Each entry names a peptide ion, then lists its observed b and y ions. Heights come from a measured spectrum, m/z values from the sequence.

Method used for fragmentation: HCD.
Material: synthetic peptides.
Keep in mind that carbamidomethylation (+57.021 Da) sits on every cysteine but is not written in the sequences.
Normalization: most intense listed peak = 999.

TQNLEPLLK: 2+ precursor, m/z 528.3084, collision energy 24
826.503(999) y7
230.114(616) b2
470.334(197) y4
712.460(163) y6
599.376(151) y5
344.156(81) b3
477.785(81) y8 2+
457.241(58) b4
586.283(58) b5
147.113(46) y1
260.197(23) y2
909.504(23) b8
796.420(12) b7

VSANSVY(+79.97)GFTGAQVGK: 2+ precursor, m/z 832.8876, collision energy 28
1107.487(999) y10
864.457(539) y9
1293.588(340) y12
204.134(310) y2
559.320(290) y6
1206.555(290) y11
660.367(280) y7
303.203(190) y3
187.108(140) b2
372.188(140) b4
431.261(110) y4
147.113(100) y1
459.220(90) b5
807.436(90) y8
603.781(80) y11 2+
647.297(80) y12 2+
502.298(70) y5
1407.630(70) y13
704.319(50) y13 2+
558.288(40) b6
258.145(30) b3
1478.667(30) y14
739.837(10) y14 2+
1234.514(10) b12
1362.573(10) b13
1461.641(10) b14

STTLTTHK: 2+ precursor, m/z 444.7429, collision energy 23
700.399(999) y6
350.703(569) y6 2+
189.087(440) b2
486.267(390) y4
599.351(350) y5
401.227(180) y7 2+
385.219(140) y3
147.113(100) y1
290.135(70) b3
284.172(50) y2
742.373(50) b7
403.219(30) b4
504.266(20) b5
801.446(20) y7

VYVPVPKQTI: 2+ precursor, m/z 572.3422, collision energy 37
263.139(999) b2
586.356(949) y5
782.477(130) y7
361.208(120) y3
489.303(80) y4
685.424(60) y6
132.102(50) y1
362.207(40) b3
783.476(40) b7
233.150(30) y2
391.742(30) y7 2+
881.545(30) y8
456.271(20) b8 2+
293.682(10) y5 2+

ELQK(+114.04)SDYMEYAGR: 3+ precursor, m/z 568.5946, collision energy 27
595.283(999) y5
466.241(769) y4
726.324(380) y6
303.178(290) y3
232.140(150) y2
667.296(150) y10 2+
1091.446(90) y9
889.387(80) y7
731.325(70) y11 2+
243.134(60) b2
363.666(60) y6 2+
445.197(60) y7 2+
978.453(60) b7
233.624(50) y4 2+
371.193(40) b3
1004.414(40) y8
175.119(30) y1
815.389(30) b6
555.250(20) b8 2+
1109.493(20) b8
613.330(10) b4
787.867(10) y12 2+
1238.536(10) b9

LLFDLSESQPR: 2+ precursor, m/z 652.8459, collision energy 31
1078.516(999) y9
703.337(879) y6
931.448(619) y8
227.175(549) b2
816.421(480) y7
487.262(370) y4
616.305(240) y5
272.172(230) y2
489.271(170) b4
400.230(60) y3
1191.600(60) y10
175.119(50) y1
374.244(30) b3
539.762(30) y9 2+
408.714(20) y7 2+
596.304(20) y10 2+
602.355(20) b5

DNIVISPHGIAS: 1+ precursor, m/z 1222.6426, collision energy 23
581.304(999) y6
1046.563(809) b10
1117.600(669) b11
668.336(659) y7
876.457(240) b8
781.420(220) y8
1107.616(200) y11
933.479(180) b9
484.251(110) y5
442.230(90) b4
880.489(70) y9
642.346(40) b6
343.161(30) b3
555.314(30) b5

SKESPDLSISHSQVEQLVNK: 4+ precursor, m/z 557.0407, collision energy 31
734.891(999) y13 2+
644.289(919) b6
634.833(450) y11 2+
261.156(420) y2
691.375(370) y12 2+
147.113(300) y1
432.209(300) b4
730.409(270) y6
601.367(240) y5
698.839(240) b13 2+
360.224(220) y3
473.308(210) y4
591.317(190) y10 2+
748.373(180) b14 2+
757.373(170) b7
1044.568(170) y9
216.134(150) b2
322.648(140) b6 2+
791.433(140) y14 2+
345.177(110) b3
173.092(90) b3 2+
379.190(90) b7 2+
422.706(80) b8 2+
812.894(80) b15 2+
829.478(80) y7
844.405(60) b8
957.536(60) y8
598.651(50) y16 3+
499.251(40) b14 3+
542.265(40) b15 3+
876.924(40) b16 2+
933.466(40) b17 2+
131.081(30) y2 2+
848.947(30) y15 2+

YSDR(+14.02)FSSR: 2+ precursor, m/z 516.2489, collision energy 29
333.688(999) y5 2+
251.103(430) b2
175.119(280) y1
496.251(260) y4
857.379(220) b7
349.183(90) y3
391.201(90) y6 2+
770.347(70) b6
536.246(60) b4
434.717(50) y7 2+
262.151(20) y2
366.130(20) b3
683.315(20) b5